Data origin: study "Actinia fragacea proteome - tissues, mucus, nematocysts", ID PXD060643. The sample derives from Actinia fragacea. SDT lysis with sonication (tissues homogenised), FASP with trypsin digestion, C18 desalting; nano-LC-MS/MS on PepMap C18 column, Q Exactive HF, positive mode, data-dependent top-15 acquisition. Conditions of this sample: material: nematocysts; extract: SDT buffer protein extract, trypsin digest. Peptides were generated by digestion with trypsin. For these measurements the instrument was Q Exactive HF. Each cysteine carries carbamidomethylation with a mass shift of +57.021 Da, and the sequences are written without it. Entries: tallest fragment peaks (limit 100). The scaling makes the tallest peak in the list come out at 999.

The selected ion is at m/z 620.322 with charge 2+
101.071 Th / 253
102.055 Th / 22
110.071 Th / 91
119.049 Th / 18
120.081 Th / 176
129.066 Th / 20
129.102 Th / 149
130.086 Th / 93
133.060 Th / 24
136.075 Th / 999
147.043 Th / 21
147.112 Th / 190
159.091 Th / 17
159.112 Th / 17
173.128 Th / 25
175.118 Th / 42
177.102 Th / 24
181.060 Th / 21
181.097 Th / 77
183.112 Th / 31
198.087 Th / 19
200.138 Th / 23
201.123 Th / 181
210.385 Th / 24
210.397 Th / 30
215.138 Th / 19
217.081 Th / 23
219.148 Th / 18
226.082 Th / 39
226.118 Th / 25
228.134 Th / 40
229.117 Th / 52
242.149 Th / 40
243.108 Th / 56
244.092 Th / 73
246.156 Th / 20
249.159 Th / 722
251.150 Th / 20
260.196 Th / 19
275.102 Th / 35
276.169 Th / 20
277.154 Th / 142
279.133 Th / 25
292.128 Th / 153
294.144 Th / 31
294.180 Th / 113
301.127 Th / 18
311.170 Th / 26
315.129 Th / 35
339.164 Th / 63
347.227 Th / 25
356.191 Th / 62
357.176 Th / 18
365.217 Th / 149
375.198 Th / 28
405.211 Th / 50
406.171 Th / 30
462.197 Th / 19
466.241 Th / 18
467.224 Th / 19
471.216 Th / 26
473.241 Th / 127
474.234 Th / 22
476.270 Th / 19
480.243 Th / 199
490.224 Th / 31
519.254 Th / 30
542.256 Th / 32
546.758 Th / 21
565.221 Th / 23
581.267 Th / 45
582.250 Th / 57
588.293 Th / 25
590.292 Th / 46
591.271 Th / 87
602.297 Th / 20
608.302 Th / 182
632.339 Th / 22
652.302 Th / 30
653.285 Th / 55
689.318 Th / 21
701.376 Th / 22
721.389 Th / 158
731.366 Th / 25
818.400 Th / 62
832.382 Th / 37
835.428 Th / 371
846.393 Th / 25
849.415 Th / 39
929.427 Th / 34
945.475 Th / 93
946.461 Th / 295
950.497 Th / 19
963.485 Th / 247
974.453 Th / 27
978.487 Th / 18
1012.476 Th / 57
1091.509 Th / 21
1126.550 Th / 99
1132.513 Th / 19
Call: LYQNLQDAFK
Conf.: confident
Modified residues: none | Matched intensity: 75% | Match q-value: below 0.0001
Interpreted peaks: immonium Q = 101.071, immonium F = 120.081, y1-18 = 129.102, y1-17 = 130.086, immonium Y = 136.075, y1 = 147.112, NL-28 internal = 200.138, NL internal = 228.134, LQ internal = 242.149, QN internal = 243.108, QD internal = 244.092, a2 = 249.159, y2-18 = 276.169, b2 = 277.154, YQ internal = 292.128, y2 = 294.180, QDA internal = 315.129, QNL internal = 356.191, LQD internal = 357.176, y3 = 365.217, b3 = 405.211, YQN internal = 406.171, QDAF internal = 462.197, NLQD internal = 471.216, y8-18^2 = 473.241, y4 = 480.243, b4 = 519.254, y5-18 = 590.292, y5-17 = 591.271, y5 = 608.302, b5 = 632.339, y6 = 721.389, y7-17 = 818.400, y7 = 835.428, b8-17 = 929.427, y8-18 = 945.475, b8 = 946.461, y8 = 963.485, y9 = 1126.550